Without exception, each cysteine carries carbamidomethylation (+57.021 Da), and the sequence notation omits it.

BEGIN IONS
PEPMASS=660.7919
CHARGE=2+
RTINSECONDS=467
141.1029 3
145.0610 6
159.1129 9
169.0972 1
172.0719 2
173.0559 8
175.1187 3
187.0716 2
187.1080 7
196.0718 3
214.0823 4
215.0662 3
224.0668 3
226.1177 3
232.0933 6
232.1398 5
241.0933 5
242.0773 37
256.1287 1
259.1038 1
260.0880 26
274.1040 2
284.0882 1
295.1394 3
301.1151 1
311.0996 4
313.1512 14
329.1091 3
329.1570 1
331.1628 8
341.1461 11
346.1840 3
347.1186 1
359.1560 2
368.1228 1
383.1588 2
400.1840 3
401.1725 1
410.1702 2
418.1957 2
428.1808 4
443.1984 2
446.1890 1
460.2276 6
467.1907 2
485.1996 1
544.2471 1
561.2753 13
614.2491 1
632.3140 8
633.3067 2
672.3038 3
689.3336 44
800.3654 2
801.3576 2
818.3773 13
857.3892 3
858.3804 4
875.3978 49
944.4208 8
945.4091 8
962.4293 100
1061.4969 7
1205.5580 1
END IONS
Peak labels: 175.1187 = y1, 232.1398 = y2, 346.1840 = y3, 460.2276 = y4, 561.2753 = y5, 632.3140 = y6, 689.3336 = y7, 818.3773 = y8, 875.3978 = y9, 962.4293 = y10, 1061.4969 = y11, 1205.5580 = y13, 173.0559 = b2, 260.0880 = b3, 359.1560 = b4, 446.1890 = b5, 329.1570 = y3-NH3, 443.1984 = y4-NH3, 544.2471 = y5-NH3, 672.3038 = y7-NH3, 800.3654 = y8-H2O, 801.3576 = y8-NH3, 857.3892 = y9-H2O, 944.4208 = y10-H2O, 945.4091 = y10-NH3, 242.0773 = b3-H2O, 341.1461 = b4-H2O, 428.1808 = b5-H2O, 485.1996 = b6-H2O, 145.0610 = a2, 232.0933 = a3, 331.1628 = a4, 418.1957 = a5, 159.1129 = internal SV-CO, 169.0972 = internal SV-H2O, 172.0719 = internal NG, 187.0716 = internal GE, 187.1080 = internal SV, 274.1040 = internal SGE
Candidates, best first:
1) N[Deamidated]GSVSGEGATNNGR	secure
PTMs: deamidation on N1
Formula: C49H81N19O24
Calculated monoisotopic mass: 1319.5702 Da
Precursor error: -0.7 ppm
Share of listed intensity explained: 85%
Neutral mass: 1319.569 Da
Stretches of unproven order: none

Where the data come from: Enzyme used for proteolysis: trypsin. Spectra were recorded on Orbitrap Exploris 240 using HCD fragmentation.